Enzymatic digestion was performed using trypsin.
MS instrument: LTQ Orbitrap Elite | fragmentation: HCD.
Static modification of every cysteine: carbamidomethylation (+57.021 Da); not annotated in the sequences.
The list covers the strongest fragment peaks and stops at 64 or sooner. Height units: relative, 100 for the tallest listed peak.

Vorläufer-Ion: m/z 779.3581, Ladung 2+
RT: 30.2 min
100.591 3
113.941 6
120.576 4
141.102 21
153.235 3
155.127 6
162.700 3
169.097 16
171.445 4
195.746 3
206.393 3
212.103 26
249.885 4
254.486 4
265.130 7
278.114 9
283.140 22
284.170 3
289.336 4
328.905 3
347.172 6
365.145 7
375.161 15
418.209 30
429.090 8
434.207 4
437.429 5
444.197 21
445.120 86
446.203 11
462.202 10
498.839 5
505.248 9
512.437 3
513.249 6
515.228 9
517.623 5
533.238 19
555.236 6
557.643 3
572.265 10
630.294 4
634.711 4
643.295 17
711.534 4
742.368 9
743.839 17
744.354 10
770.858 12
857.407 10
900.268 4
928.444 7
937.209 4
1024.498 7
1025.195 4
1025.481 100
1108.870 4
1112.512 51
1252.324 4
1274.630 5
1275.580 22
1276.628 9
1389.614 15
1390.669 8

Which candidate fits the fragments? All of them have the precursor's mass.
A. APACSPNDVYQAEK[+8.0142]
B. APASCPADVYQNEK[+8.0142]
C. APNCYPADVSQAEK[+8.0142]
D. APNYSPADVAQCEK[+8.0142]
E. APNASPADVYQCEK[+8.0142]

APNYSPADVAQCEK[+8.0142], labeled D.

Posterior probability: 99%
Interpreted peaks:
a2	141.10
y1	155.13
b2	169.10
int PN	212.10
b3-18	265.13
int NY	278.11
b3	283.14
y2	284.17
int NYS	365.15
a4	418.21
y3	444.20
b4	446.20
int PNYS	462.20
y9^2	513.25
b5-18	515.23
b5	533.24
y4-17	555.24
y4	572.27
b6	630.29
y5	643.30
y6	742.37
y13^2	743.84
prec-17^2	770.86
y7	857.41
y8	928.44
y9	1025.48
y10	1112.51
y11	1275.58
y12	1389.61